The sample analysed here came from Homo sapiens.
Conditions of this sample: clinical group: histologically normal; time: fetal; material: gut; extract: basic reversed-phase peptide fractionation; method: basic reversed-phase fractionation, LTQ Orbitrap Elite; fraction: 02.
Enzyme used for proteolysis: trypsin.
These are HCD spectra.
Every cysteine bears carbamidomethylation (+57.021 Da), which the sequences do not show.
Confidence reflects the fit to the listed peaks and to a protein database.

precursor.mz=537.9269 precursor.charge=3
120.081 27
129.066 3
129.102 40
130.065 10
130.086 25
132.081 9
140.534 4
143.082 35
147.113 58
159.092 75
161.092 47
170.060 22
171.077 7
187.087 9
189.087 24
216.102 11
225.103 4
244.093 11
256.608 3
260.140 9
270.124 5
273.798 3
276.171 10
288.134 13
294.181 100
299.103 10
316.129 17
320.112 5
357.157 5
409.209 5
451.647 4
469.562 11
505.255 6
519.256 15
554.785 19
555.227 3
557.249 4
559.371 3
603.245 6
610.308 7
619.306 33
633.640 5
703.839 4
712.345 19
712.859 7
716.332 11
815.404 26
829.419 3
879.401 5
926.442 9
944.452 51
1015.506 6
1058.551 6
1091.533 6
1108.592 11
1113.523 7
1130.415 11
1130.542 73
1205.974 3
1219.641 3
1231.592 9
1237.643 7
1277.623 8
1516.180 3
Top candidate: STWEVIRDSEDFK
Match confidence: 99%
Modifications: none
Monoisotopic mass: 1610.7577 Da
Mass error: +0.8 ppm
Backbone bonds with an ion: 7 of 12
Source protein: Calcium-activated chloride channel regulator 1 (CLCA1, A8K7I4)
Protein positions: 271-283
Taxon: Homo sapiens
Measured neutral mass: 1610.759 Da
Ion assignments: imm(F) 120.081; y1-H2O 129.102; y1-NH3 130.086; y1 147.113; imm(W) 159.092; a2 161.092; b2-H2O 171.077; b2 189.087; int. TW-CO 260.140; int. TW-H2O 270.124; y2-H2O 276.171; int. TW 288.134; y2 294.181; int. WE 316.129; b3-H2O 357.157; y3 409.209; y8^2 505.255; y9^2 554.785; y10^2 619.306; y11-NH3^2 703.839; y11^2 712.345; y9-NH3 1091.533